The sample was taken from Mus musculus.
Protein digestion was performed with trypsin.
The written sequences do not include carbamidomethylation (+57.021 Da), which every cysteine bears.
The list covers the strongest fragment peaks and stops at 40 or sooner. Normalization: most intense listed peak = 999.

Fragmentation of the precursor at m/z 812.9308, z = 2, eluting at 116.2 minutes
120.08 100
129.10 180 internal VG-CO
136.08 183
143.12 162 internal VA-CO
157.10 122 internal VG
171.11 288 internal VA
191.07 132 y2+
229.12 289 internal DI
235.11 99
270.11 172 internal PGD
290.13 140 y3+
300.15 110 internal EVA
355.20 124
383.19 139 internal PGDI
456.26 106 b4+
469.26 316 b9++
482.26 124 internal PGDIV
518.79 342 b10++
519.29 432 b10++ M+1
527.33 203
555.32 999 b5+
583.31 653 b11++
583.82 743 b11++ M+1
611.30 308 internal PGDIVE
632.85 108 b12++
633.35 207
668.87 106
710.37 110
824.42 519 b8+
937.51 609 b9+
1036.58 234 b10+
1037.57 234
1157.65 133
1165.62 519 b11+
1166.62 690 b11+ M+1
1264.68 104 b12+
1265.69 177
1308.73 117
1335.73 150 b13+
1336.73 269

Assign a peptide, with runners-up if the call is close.
1) ARDIVPGDIVEVAVGD	near certain

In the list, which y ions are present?
y2 and y3.

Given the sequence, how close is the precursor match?
Calc. m/z 812.9307, error +0.2 ppm.

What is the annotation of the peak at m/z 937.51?
m/z 937.51 is b9+: the first 9 residues (ARDIVPGDI), charge 1+.